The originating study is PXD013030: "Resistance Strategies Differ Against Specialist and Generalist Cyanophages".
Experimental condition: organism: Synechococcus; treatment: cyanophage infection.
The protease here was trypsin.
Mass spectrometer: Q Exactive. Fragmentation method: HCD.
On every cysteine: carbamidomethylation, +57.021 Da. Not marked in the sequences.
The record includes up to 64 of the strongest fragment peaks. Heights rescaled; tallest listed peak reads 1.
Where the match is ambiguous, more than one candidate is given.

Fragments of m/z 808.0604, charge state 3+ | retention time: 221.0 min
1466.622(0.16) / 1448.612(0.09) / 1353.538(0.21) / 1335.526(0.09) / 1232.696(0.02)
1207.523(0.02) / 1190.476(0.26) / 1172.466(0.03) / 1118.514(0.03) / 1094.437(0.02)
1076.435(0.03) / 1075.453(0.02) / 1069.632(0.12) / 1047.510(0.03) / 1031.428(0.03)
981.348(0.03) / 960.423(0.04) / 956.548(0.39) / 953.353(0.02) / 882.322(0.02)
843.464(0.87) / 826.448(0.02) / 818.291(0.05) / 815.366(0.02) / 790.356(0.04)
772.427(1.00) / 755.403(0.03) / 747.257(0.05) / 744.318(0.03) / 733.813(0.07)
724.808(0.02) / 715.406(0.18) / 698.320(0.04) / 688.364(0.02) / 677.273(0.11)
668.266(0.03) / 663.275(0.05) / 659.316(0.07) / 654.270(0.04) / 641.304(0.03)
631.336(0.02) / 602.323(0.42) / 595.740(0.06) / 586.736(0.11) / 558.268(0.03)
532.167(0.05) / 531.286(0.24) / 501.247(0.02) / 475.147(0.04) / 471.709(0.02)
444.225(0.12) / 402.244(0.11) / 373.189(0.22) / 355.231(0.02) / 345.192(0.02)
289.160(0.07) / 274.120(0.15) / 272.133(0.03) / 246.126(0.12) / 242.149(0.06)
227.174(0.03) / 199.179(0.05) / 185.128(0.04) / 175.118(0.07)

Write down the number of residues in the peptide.
The peptide has 23 residues.

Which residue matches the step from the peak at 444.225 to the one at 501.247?
Between the peaks lies a gap of 57.022, matching glycine (G), for which the residue mass is 57.021.

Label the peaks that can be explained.
y1 175.12; y2 289.16; y3 402.24; y4 531.29; y5 602.32; y6 715.41; y7 772.43; y8 843.46; y9 956.55; y10 1069.63; y11 1232.70; b2 274.12; b3 373.19; b4 444.23; b5 501.25; b6 558.27; b7 659.32; b10 960.42; b11 1075.45; b12 1190.48; b13 1353.54; b14 1466.62; y2-NH3 272.13; y7-NH3 755.40; b7-H2O 641.30; b8-H2O 698.32; b12-H2O 1172.47; b13-H2O 1335.53; b14-H2O 1448.61; a2 246.13; a3 345.19; IA internal 185.13; LI-CO internal 199.18; LI internal 227.17; IAG internal 242.15; LIAG internal 355.23; PM[Oxidation]DD internal 475.15

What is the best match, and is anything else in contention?
CLVAGGTGPM[Oxidation]DDYLIAGLAEINR [0.95]

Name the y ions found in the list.
y1, y2, y3, y4, y5, y6, y7, y8, y9, y10 and y11.